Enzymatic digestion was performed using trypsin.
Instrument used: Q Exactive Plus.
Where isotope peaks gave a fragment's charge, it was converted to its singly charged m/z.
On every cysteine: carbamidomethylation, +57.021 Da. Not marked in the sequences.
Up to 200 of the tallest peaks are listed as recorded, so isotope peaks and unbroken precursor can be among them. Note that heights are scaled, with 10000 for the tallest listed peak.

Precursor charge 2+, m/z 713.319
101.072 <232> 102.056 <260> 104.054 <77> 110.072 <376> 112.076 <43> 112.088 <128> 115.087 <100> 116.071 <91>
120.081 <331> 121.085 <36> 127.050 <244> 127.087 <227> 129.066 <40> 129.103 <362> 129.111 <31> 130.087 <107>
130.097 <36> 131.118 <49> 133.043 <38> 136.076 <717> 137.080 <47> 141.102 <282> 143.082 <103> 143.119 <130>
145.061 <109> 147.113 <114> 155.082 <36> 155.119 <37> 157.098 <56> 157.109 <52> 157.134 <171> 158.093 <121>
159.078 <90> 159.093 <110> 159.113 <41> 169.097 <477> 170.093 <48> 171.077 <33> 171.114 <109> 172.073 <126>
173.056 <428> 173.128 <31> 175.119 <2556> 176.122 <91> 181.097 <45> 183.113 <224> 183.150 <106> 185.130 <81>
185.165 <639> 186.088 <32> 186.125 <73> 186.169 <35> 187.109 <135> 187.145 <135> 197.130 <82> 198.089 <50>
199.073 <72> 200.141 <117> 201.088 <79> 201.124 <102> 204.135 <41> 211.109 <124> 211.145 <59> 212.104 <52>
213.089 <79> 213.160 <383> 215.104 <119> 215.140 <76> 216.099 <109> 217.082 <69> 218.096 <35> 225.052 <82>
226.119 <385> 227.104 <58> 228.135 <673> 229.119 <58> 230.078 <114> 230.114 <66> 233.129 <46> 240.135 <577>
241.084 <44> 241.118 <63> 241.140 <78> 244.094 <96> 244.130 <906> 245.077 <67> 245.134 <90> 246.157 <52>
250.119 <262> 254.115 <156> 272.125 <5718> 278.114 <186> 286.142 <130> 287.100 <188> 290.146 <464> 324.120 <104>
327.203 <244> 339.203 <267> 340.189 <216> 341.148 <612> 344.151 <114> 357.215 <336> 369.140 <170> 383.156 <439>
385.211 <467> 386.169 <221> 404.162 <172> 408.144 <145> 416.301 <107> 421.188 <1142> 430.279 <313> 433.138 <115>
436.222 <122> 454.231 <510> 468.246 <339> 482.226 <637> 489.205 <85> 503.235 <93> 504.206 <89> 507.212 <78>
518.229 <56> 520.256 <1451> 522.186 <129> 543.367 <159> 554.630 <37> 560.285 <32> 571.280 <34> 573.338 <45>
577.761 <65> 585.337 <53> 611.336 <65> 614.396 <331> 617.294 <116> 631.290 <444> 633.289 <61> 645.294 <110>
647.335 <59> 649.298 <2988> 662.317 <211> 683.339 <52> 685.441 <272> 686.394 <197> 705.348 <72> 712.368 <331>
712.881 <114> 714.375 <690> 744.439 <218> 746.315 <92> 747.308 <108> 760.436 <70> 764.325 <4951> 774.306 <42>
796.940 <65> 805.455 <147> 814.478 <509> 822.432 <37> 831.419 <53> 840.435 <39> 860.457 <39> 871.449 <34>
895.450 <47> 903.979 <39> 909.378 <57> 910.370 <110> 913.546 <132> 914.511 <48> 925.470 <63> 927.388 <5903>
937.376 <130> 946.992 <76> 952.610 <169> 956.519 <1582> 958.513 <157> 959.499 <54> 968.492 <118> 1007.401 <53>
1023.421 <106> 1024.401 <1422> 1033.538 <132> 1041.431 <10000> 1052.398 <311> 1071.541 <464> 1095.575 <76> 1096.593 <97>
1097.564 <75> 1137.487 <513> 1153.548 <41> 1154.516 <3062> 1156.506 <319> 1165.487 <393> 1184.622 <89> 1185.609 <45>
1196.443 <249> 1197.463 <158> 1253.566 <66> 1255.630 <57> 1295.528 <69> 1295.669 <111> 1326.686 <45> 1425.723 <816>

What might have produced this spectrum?
GDVLNYDEVMDR
Assignment confidence: firm
Not ruled out: none

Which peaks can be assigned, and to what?
175.119: y_1+, 290.146: y_2+, 421.188: y_3+, 520.256: y_4+, 649.298: y_5+, 764.325: y_6+, 927.388: y_7+, 1041.431: y_8+, 1154.516: y_9+, 577.761: y_9++, 173.056: b_2+, 272.125: b_3+, 385.211: b_4+, 662.317: b_6+, 157.109: y_1-H2O+, 158.093: y_1-NH3+, 404.162: y_3-NH3+, 631.290: y_5-H2O+, 746.315: y_6-H2O+, 909.378: y_7-H2O+, 910.370: y_7-NH3+, 1023.421: y_8-H2O+, 1024.401: y_8-NH3+, 1137.487: y_9-NH3+, 254.115: b_3-H2O+, 482.226: b_5-NH3+, 645.294: b_6-NH3+, 145.061: a_2+, 244.130: a_3+, 357.215: a_4+, 185.165: int VL-CO, 187.109: int DV-CO, 200.141: int LN-CO, 201.124: int EV-CO, 211.109: int EV-H2O, 213.160: int VL, 215.104: int DV, 217.082: int DE-CO, 228.135: int LN, 229.119: int EV, 245.077: int DE, 250.119: int NY-CO, 278.114: int NY, 327.203: int VLN, 408.144: int YDE, 507.212: int YDEV, 522.186: int NYDE, 102.056: Imm-E, 104.054: Imm-M, 112.088: Imm-R-NH3, 136.076: Imm-Y, 137.080: Imm-Y isotope, 176.122: y_1+ isotope, 186.169: int VL-CO isotope, 245.134: a_3+ isotope

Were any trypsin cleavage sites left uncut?
Missed cleavages: none.

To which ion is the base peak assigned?
The ion y_8+ accounts for m/z 1041.431: the last 8 residues (NYDEVMDR), charge 1+.